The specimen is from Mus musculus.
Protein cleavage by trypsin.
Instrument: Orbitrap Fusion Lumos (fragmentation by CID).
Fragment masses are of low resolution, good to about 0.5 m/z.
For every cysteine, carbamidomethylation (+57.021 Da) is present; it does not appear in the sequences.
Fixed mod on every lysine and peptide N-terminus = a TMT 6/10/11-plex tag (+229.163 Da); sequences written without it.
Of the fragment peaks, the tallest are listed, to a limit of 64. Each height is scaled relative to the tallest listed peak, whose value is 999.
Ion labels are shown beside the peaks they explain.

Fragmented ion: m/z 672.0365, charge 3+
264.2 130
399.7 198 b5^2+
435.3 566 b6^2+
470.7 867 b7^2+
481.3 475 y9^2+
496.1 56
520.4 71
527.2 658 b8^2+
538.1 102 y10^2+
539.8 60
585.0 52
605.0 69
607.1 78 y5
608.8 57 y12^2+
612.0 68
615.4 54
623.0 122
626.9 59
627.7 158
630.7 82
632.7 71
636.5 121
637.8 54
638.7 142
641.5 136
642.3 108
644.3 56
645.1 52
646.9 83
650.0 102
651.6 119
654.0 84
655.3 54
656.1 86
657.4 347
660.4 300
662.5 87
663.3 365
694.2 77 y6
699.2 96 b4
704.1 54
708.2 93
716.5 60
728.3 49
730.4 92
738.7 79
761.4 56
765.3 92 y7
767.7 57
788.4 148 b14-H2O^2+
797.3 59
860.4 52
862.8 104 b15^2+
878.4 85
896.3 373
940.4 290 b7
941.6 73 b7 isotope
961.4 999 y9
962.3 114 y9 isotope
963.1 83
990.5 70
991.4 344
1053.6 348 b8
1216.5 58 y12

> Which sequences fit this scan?
INQNVAALPVASSVMDR
Match confidence: very high, 99%
Competing matches: nothing close

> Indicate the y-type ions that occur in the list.
y5, y6, y7, y9, y10 and y12.

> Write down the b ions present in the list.
b4, b5, b6, b7, b8 and b15.

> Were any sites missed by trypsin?
The peptide contains none.

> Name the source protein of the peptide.
Dual E2 ubiquitin-conjugating enzyme/E3 ubiquitin-protein ligase BIRC6 (Birc6, O88738), residues 245 to 261.